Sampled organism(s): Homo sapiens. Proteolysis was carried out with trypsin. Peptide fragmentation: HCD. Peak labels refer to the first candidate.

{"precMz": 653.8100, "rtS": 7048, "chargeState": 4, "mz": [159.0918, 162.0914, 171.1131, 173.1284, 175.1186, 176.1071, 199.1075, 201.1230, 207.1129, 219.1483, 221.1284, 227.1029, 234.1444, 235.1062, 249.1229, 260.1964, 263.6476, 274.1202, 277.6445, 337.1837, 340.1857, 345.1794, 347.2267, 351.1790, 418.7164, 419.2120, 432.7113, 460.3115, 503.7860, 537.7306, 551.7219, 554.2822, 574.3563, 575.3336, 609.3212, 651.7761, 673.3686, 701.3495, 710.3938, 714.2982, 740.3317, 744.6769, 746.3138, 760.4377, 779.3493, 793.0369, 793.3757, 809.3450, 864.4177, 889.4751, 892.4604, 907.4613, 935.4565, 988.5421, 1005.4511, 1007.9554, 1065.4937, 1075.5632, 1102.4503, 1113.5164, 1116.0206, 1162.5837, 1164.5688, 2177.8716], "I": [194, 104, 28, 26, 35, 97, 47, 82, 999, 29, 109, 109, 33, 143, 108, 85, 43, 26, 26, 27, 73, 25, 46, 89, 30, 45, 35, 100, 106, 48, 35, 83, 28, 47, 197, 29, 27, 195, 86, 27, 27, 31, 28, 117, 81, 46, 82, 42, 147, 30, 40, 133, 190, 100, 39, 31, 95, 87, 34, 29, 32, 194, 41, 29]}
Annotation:
ion	m/z
a2	207.1129
y9	1162.5837
imm W	159.0918
b2	235.1062
y6	760.4377
y4	460.3115
y8	1075.5632
y2	260.1964
y19(3+) iso1	793.3757
y3	347.2267
y19(3+)	793.0369
y14(2+)	892.4604
y7	889.4751
y5	574.3563
Call: SFFTDDDKQDHLSWEWNLSIK with an M+1 precursor
Assignment confidence: 0.90
Mods: none
Elemental formula: C119H167N29O38
Cleavages seen: 10 of 20
From protein: Rho GDP-dissociation inhibitor 2 (ARHGDIB, P52566)
Taxon: Homo sapiens
Precursor neutral mass: 2611.211 Da (M+1 peak)
Order taken from the database: S1-F2, F3-D7, K8-L12, I20-K21